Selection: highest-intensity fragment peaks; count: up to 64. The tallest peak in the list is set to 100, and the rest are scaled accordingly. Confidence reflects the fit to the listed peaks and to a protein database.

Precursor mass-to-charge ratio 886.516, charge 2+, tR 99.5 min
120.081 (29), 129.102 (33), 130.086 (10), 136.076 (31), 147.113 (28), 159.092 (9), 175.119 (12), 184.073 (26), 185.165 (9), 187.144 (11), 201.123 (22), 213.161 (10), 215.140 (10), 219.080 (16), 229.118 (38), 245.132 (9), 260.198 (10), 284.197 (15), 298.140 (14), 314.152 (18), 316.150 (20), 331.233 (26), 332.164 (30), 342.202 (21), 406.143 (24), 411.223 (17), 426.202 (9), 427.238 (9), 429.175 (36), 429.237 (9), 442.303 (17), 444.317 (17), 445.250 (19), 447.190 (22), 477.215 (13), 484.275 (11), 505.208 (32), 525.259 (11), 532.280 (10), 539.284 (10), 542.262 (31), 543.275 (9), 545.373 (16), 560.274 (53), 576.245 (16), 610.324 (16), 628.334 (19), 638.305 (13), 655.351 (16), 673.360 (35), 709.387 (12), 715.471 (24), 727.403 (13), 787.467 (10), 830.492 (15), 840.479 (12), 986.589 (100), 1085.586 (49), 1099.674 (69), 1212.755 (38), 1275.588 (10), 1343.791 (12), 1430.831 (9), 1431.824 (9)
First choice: IDLSMLIVGDGLTIAIK
Probability correct: 99%
Chemical formula: C80H142N18O24S | Theoretical neutral mass: 1771.0165 Da | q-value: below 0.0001 | Protein match: Catechol-O-methyltransferase domain containing 1 (comtd1, A0A8C4GUG2) | Taxon: Dicentrarchus labrax | Neutral mass: 1771.017 Da | Residues the ladder does not order: I1-D2, V8-G9, G11-T13
Ion assignments:
y1-H2O	129.102
y1-NH3	130.086
y1	147.113
int(IV-CO)	185.165
int(LT-CO)	187.144
a2	201.123
int(IV)	213.161
int(LT)	215.140
int(SM)	219.080
b2	229.118
int(ML)	245.132
y2	260.198
int(DLS-H2O)	298.140
int(LSM-H2O)	314.152
int(DLS)	316.150
y3	331.233
int(LSM)	332.164
b3	342.202
b4-H2O	411.223
b4	429.237
y4	444.317
int(LSML)	445.250
int(DLSM)	447.190
a5	532.280
b5-H2O	542.262
b5	560.274
b6-H2O	655.351
b6	673.360
y7	715.471
y8	830.492
y10	986.589
y11	1099.674
y12	1212.755
y13	1343.791
y14	1430.831
y14+i	1431.824

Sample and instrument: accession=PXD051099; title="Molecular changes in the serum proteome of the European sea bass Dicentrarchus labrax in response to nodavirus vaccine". organism=Dicentrarchus labrax. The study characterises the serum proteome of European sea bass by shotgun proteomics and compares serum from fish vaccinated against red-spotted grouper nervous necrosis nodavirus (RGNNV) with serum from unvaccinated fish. Sample conditions: material: blood serum. The digest was prepared with trypsin. Run on Orbitrap Exploris 480.